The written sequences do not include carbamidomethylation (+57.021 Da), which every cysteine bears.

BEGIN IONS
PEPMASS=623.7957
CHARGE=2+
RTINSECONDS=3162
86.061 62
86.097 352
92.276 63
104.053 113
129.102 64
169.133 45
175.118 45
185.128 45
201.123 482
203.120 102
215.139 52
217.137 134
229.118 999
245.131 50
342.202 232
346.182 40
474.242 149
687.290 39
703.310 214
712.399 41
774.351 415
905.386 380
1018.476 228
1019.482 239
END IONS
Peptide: VEIMANDQGNR
Confidence: 99%
Calculated mass: 1245.5772 Da
Bonds covered: 7 of 10
Protein: Heat shock protein/chaperone (hsp70_4, B8BWB9)
Location: 39-49
Neutral mass: 1245.577 Da
Residues the ladder does not order: V1-E2, N6-D7, G9-N10
Identified fragments: {"b2": 229.118, "a2": 201.123, "y7": 774.351, "y8": 905.386, "Imm-L/I": 86.097, "y9 13C": 1019.482, "b3": 342.202, "y9": 1018.476, "y6": 703.310, "y4": 474.242, "internal IM-CO": 217.137, "Imm-M": 104.053, "internal IM": 245.131, "y1": 175.118, "y3": 346.182}

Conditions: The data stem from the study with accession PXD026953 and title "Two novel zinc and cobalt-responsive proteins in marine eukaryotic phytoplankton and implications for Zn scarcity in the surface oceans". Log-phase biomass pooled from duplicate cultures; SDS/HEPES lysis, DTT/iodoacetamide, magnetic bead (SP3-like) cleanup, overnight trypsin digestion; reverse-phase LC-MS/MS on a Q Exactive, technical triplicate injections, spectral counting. Sample conditions: organism: Thalassiosira pseudonana; strain: CCMP1335; material: whole cells; treatment: zinc added (no cobalt); time: log phase; medium: EDTA-buffered trace metal seawater medium. The digestion used trypsin. Acquisition was done on Q Exactive.